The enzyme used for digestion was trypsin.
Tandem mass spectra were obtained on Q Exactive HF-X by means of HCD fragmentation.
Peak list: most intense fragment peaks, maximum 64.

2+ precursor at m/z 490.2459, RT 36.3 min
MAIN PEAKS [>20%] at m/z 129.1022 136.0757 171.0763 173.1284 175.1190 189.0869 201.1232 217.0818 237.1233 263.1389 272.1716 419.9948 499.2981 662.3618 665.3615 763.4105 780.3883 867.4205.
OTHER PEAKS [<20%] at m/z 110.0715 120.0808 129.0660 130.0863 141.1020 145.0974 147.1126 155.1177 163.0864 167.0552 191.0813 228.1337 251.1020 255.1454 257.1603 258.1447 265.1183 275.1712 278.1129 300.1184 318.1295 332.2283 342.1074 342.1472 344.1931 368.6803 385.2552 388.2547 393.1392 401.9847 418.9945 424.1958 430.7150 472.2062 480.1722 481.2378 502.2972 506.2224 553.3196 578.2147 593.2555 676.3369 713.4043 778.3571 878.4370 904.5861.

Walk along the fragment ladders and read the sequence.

Taking the precursor at m/z 490.2459 with its charge of 2+, we get a neutral mass of 978.477 Da.

y series from the C-terminal end, starting value H2O + H+ (19.018):
y1 175.1190: +156.1012 = R
y2 272.1716: +97.0526 = P
y3 385.2552: +113.0836 = L/I
y4 499.2981: +114.0429 = N
y5 662.3618: +163.0637 = Y
y6 763.4105: +101.0487 = T
y7 878.4370: +115.0265 = D
Gap from the last y ion to MH+: 101.05 = T

Reading from the N-terminal end, the b series starts at a proton (1.007):
b2 217.0818: +216.0745 = possibly D + T, or E + S (order not shown)
b3 318.1295: +101.0477 = T

The match is TDTYNLPR (calculated mass 978.477 Da). The masses do not tell L from I, so that choice is not read from the ladders.

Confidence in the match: near certain
Ions assigned:
* 175.1190 = y1
* 272.1716 = y2
* 385.2552 = y3
* 499.2981 = y4
* 662.3618 = y5
* 763.4105 = y6
* 878.4370 = y7
* 217.0818 = b2
* 318.1295 = b3
* 255.1454 = y2-NH3
* 430.7150 = y7-H2O++
* 300.1184 = b3-H2O
* 578.2147 = b5-NH3
* 189.0869 = a2
* 481.2378 = parent-H2O++
* 136.0757 = imm. Y